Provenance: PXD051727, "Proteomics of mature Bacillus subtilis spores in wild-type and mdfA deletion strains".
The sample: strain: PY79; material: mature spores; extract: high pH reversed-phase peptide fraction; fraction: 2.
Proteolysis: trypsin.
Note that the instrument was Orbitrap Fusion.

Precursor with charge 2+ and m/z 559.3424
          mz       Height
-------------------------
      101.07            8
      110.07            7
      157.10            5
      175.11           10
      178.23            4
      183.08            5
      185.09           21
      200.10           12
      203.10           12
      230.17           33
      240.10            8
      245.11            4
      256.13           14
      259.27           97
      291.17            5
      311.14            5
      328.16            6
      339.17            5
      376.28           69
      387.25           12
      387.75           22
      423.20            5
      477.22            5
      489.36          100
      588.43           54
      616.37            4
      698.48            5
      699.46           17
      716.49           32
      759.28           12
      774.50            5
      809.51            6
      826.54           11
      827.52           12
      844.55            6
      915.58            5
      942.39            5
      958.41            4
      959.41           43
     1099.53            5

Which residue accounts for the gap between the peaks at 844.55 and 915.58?
Subtraction gives 71.03, which matches the residue mass of alanine (A) (71.04).

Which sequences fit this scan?
TTAQQVLK(+229.16)
Confidence in the match: confident

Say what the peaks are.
[(101.07, "Q immonium"), (175.11, "a2"), (185.09, "b2-H2O"), (200.10, "internal AQ"), (203.10, "b2"), (230.17, "whole tag"), (256.13, "b3-H2O"), (328.16, "internal AQQ"), (376.28, "y1"), (489.36, "y2"), (588.43, "y3"), (698.48, "y4-H2O"), (699.46, "y4-NH3"), (716.49, "y4"), (827.52, "y5-NH3"), (844.55, "y5"), (915.58, "y6")]

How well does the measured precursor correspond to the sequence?
The theoretical m/z is 559.3426, which gives an error of -0.3 ppm.

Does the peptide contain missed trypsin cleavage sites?
None.

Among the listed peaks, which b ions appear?
b2.

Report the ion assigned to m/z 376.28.
m/z 376.28 represents y1, namely the last residue (K), charge 1+.